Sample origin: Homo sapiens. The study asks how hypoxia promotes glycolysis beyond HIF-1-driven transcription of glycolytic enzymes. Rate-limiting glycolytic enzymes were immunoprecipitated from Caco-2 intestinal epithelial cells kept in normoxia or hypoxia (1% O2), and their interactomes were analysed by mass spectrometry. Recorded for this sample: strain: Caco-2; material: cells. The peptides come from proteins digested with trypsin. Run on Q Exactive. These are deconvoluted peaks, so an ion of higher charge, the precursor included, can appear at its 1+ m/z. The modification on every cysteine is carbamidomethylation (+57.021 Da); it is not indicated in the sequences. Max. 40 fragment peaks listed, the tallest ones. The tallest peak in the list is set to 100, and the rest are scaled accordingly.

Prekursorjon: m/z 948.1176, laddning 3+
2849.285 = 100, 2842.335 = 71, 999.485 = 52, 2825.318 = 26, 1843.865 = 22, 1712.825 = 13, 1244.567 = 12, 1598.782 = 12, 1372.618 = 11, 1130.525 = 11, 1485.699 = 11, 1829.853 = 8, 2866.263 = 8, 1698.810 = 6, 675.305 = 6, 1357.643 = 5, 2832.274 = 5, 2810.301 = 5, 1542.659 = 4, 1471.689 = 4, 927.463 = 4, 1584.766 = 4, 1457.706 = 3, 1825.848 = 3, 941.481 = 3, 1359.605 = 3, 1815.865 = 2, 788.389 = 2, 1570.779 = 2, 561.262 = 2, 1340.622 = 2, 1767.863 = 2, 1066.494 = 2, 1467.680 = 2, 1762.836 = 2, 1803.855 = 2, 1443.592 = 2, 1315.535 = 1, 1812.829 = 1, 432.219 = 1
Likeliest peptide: no peptide assigned
Measured neutral mass: 2841.331 Da